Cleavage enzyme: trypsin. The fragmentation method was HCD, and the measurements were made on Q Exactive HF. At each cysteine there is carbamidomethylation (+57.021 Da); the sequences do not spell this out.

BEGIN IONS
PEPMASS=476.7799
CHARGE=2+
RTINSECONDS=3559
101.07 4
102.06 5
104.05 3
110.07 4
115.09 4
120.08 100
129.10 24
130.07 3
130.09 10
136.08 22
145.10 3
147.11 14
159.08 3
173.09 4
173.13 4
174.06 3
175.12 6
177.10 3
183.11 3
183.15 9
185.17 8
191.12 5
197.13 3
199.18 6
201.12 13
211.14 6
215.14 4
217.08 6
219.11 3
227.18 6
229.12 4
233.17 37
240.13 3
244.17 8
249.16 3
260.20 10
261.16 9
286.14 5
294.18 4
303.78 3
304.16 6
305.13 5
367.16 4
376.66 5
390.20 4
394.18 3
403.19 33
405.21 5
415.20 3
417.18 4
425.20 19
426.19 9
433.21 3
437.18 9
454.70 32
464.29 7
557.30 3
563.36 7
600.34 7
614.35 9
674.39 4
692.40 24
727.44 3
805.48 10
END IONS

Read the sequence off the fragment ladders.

Precursor m/z = 476.7799, charge = 2+, neutral mass = 951.545 Da.

Starting from water plus a proton (19.018), the y series reads from the C-terminus:
y1 147.11: +128.09 = K
y2 260.20: +113.09 = L/I
y4 464.29: +204.09 = a gap that fits F + G (order open)
y5 563.36: +99.07 = V
y6 692.40: +129.04 = E
y7 805.48: +113.08 = L/I
Step from the final y ion to the whole peptide (MH+): 147.07 = F

b series, reading in from the N-terminus, initial value a proton (1.007):
b2 261.16: +260.15 = a gap that fits F + L/I (order open)
b3 390.20: +129.04 = E

Combined: FLEV{204.09}LK. These steps give only the mass of each gap. Any L could be I.

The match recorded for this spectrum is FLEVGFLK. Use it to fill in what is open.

Gap 204.09 -> GF (204.090)
Its calculated mass is 951.543 Da, and the precursor gives 951.545.

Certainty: confident, 99%
Explained peaks: 102.06 [immonium E]; 120.08 [immonium F]; 129.10 [y1-18]; 130.09 [y1-17]; 147.11 [y1]; 201.12 [int(EV-28)]; 229.12 [int(EV)]; 233.17 [a2]; 260.20 [y2]; 261.16 [b2]; 286.14 [int(EVG)]; 304.16 [int(VGF)]; 390.20 [b3]; 433.21 [int(EVGF)]; 464.29 [y4]; 563.36 [y5]; 674.39 [y6-18]; 692.40 [y6]; 805.48 [y7]